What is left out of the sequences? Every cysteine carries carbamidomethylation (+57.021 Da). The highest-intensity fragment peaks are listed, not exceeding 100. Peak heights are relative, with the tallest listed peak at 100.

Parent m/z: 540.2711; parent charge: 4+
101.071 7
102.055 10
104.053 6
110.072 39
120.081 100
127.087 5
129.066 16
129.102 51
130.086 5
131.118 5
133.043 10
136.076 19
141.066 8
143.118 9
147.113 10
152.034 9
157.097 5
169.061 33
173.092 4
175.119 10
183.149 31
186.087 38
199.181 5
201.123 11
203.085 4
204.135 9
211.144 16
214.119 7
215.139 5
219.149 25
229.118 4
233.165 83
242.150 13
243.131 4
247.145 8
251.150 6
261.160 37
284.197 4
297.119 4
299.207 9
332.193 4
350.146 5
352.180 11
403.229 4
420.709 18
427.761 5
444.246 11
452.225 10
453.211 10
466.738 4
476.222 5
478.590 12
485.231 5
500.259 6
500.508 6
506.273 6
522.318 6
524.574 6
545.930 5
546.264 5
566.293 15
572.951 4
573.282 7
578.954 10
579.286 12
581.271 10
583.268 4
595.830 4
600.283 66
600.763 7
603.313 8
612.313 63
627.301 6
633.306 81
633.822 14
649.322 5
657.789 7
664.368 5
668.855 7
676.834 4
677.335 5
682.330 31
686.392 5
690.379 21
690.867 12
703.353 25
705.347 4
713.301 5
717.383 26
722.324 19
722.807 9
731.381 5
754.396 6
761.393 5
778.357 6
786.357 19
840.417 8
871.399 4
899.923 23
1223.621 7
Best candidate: IFVGGIKEDTEEHHLRDY
Confidence: about even, 50%
Also possible: LFVGGIKEDTEEHHLRDY (about even, 50%)
Annotation, assuming the first: y3 (453.211); y4 (566.293); y5 (703.353); y5++ (352.180); y6 (840.417); y6++ (420.709); y7++ (485.231); y10++ (657.789); y12++ (786.357); y12+++ (524.574); y14+++ (581.271); y15++ (899.923); y16+++ (633.306); y17+++ (682.330); b2 (261.160); y7-H2O++ (476.222); y11-H2O++ (713.301); a2 (233.165); VG-CO internal (129.102); VG internal (157.097); VGG internal (214.119); FV-CO internal (219.149); FV internal (247.145); HL internal (251.150); GIK internal (299.207); imm(E) (102.055); imm(H) (110.072); imm(F) (120.081); imm(Y) (136.076)

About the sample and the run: The sample is from Homo sapiens. The peptide ions were fragmented by HCD.